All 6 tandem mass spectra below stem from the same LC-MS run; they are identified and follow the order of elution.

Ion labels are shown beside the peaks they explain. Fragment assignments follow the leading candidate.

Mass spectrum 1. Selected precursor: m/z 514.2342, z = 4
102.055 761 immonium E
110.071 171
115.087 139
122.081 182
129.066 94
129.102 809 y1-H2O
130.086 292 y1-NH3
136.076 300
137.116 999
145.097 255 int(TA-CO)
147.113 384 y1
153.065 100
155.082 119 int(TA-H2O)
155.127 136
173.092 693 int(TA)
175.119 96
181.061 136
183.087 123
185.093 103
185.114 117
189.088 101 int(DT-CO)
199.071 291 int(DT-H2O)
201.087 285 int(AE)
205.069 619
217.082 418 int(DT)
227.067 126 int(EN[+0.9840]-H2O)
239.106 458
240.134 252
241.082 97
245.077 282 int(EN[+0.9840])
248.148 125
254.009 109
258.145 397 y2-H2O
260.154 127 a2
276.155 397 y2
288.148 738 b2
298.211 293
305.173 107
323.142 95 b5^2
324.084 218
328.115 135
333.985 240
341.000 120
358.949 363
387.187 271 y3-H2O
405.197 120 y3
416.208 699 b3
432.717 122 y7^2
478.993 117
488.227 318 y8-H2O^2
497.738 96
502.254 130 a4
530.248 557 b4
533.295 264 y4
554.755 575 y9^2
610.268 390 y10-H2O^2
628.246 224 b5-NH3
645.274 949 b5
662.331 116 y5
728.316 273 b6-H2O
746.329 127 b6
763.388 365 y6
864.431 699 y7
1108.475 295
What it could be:
#1 RMQNDTAEN[+0.9840]ETTEKEEK, probability 85%
#2 RMQNDTAENETTEKEEK via the M+1 peak, probability 10%
Intensity explained: 67% | Order not fixed by the main ion series: R1-M2, A7-E8, N9-E10

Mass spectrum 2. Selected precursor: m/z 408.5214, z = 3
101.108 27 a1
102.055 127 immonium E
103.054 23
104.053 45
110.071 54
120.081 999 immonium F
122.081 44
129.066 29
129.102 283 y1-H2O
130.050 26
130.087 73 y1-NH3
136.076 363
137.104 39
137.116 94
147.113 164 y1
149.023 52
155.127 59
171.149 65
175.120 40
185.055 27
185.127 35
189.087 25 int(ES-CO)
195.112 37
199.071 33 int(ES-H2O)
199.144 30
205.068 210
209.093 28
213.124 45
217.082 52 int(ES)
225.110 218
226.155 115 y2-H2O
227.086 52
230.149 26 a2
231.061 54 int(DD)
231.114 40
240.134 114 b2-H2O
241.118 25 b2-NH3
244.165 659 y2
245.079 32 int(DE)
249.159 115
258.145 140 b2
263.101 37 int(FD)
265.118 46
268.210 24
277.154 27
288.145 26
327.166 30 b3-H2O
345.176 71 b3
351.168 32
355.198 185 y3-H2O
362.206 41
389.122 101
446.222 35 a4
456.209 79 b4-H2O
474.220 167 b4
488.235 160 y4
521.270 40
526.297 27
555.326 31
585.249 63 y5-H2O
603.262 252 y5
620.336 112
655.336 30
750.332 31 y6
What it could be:
#1 KESEFDDEPK, probability 99%
Intensity explained: 64% | Order not fixed by the main ion series: K1-E2, D7-E8

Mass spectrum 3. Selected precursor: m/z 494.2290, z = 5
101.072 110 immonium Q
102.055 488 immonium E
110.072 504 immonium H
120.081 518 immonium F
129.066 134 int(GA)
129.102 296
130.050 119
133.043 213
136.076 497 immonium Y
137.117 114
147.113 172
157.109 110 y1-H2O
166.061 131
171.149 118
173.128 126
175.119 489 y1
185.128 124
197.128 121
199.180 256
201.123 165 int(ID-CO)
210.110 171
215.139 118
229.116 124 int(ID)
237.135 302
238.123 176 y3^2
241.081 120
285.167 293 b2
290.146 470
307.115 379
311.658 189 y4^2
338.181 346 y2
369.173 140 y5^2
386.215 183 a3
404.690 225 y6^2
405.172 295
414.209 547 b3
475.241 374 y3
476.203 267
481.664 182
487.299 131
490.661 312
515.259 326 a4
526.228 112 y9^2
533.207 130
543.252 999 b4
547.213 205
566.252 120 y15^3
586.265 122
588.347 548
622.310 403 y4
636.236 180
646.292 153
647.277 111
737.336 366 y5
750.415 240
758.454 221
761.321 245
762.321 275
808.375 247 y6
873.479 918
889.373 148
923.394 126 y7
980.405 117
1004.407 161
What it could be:
#1 RQEEIDYRPDGGAGDADFHYR, probability 99%
Intensity explained: 50% | Order not fixed by the main ion series: R1-Q2, I5-D6, Y7-G12, A13-G14

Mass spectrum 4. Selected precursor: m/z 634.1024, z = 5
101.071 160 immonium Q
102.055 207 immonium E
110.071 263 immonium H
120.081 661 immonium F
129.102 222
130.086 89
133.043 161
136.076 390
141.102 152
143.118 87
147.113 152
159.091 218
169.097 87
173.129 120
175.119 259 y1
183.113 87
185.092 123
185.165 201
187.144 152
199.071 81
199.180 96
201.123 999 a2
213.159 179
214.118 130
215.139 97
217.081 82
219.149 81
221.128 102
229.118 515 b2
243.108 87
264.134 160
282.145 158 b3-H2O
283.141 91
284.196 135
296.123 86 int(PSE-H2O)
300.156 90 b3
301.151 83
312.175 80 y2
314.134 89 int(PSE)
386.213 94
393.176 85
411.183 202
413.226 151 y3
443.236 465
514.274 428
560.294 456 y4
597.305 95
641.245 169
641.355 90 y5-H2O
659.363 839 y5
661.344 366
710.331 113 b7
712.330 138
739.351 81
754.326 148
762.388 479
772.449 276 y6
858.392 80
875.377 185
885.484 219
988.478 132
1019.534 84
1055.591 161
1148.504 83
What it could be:
#1 DLAPPSEPSESFQEHTVDGENQIVFTHR, probability 90%
Intensity explained: 43% | Order not fixed by the main ion series: D1-L2, P4-E7, P8-Q22

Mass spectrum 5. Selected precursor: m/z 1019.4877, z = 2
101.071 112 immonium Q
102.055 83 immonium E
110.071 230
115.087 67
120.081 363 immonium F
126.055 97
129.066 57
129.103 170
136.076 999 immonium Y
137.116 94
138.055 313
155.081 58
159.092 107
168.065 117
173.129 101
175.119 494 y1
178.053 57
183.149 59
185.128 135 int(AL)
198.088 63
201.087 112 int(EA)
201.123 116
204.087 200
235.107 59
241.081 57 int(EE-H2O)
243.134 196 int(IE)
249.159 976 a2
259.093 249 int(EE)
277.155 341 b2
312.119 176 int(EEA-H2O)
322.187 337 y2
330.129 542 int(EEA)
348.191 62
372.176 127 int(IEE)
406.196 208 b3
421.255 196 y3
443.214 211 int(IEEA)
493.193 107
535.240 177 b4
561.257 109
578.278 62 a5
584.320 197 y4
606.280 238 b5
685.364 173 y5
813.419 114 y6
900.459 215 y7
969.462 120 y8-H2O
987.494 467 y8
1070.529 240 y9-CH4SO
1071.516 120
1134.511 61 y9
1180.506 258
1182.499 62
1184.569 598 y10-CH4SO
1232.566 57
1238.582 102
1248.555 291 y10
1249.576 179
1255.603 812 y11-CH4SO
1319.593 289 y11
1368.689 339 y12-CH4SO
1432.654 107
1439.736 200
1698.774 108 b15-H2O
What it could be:
#1 YIEEALANM[+15.9949]SSQTYVFR, probability 99%
Intensity explained: 76% | Order not fixed by the main ion series: Y1-I2

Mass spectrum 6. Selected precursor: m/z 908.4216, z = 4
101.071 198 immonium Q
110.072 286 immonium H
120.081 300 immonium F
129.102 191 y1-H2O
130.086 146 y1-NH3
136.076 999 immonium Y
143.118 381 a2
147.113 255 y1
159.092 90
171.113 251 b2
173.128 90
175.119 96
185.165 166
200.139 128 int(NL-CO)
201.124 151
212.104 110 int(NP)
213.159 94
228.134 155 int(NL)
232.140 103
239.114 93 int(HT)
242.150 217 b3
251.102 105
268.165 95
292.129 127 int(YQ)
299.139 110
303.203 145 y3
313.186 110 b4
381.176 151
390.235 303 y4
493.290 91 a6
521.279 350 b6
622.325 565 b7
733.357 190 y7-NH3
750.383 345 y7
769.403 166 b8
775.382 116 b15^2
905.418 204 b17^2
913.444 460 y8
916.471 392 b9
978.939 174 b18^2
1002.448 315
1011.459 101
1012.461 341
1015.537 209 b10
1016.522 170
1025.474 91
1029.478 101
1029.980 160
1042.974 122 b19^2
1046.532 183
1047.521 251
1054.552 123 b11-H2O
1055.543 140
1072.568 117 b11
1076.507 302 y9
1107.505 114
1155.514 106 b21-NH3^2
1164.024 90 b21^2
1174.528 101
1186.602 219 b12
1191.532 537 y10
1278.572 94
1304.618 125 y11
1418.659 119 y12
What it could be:
#1 AVAAAHTFFVGNPEHMEM[+15.9949]QQNLDYYQTMSGVK, probability 90%
#2 AVAAAHTFFVGNPEHM[+15.9949]EMQQNLDYYQTMSGVK, probability 5%
Intensity explained: 74% | Order not fixed by the main ion series: A1-V2, A5-H6, P13-H15, M16-E17, Q26-M28, G30-V31

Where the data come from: Sample source (organism): Homo sapiens. Recorded for this sample: material: breast tumour tissue (FFPE) spiked with super-SILAC mix. The digestion used trypsin. The peptide ions were fragmented by HCD.